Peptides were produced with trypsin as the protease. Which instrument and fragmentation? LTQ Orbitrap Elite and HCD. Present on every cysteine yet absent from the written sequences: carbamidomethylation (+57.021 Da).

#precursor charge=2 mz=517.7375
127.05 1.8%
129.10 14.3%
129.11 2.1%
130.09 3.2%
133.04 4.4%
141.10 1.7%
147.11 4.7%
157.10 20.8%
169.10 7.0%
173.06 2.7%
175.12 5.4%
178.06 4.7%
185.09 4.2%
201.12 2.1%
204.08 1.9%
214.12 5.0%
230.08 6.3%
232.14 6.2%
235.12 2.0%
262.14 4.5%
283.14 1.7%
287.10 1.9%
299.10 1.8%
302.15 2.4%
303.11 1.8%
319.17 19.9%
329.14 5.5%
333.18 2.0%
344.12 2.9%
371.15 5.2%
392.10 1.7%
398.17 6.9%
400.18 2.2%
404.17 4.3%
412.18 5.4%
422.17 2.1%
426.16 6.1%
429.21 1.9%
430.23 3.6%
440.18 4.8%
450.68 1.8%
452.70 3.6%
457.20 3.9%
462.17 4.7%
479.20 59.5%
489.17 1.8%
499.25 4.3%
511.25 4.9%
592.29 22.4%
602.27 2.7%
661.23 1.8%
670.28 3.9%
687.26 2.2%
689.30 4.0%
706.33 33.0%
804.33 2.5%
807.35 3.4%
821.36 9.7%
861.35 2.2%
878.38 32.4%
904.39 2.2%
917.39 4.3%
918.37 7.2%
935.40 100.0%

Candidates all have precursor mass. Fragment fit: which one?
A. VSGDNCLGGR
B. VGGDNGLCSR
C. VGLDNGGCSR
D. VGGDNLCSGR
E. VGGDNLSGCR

Option D, VGGDNLCSGR. Tally of matched b and y ions: 3 for A, 9 for B, 6 for C, 12 for D and 10 for E.

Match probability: 0.99
Fragment matches: a2 129.10, R immonium 129.11, C(cam) immonium 133.04, b2 157.10, internal GD 173.06, y1 175.12, b3 214.12, internal DN 230.08, y2 232.14, internal GDN 287.10, y3-NH3 302.15, y3 319.17, b4 329.14, internal GGDN 344.12, internal GDNL 400.18, b5-NH3 426.16, y4-NH3 462.17, y4 479.20, y5 592.29, y6-NH3 689.30, y6 706.33, y7-NH3 804.33, y7 821.36, y8-NH3 861.35, y8 878.38, y9-H2O 917.39, y9-NH3 918.37, y9 935.40